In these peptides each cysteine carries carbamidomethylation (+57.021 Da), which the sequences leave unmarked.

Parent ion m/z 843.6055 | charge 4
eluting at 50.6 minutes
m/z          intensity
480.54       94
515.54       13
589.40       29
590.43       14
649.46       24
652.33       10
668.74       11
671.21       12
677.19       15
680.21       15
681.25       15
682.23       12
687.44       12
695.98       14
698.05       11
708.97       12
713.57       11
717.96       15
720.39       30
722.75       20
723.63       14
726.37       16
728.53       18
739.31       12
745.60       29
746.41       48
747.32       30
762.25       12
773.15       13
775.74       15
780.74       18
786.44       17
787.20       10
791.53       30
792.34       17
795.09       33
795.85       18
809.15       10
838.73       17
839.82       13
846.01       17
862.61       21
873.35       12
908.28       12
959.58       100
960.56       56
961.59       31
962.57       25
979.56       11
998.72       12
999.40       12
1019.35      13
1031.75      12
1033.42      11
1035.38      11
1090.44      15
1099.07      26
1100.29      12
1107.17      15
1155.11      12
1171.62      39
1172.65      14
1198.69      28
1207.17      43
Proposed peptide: AEKPMDNSESSEESSDSADSEEAPAAMTAAQAK
Estimated probability: 0.90
Elemental formula: C132H211N37O62S2
Mass error: -0.2 ppm
Share of listed intensity explained: 40%
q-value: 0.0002
Precursor neutral mass: 3370.393 Da
Order taken from the database: A1-N7, E9-E13, S14-E21, P24-A25, T28-K33
Ion assignments: y(10)^2+ at 480.54 | y(6) at 589.40 | y(6) 13C at 590.43 | b(13)^2+ at 717.96 | y(7) at 720.39 | b(7) at 786.44 | y(8) at 791.53 | y(8) 13C at 792.34 | y(9) or b(16)^2+ at 862.61 | b(8) at 873.35 | y(10) at 959.58 | y(10) 13C at 960.56 | b(21)^2+ at 1107.17 | b(22)^2+ at 1171.62 | b(23)^2+ at 1207.17

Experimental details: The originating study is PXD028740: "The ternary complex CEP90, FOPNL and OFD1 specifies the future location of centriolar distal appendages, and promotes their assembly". Sample origin: Homo sapiens. Recorded for this sample: strain: HEK293 Flp-In T-REx; material: centrosome-nucleus complexes; extract: streptavidin pull-down (BioID). Proteins were subjected to digestion with trypsin. Run on Orbitrap Fusion, fragmented with CID. MS2 resolution: low (0.5 m/z tolerance).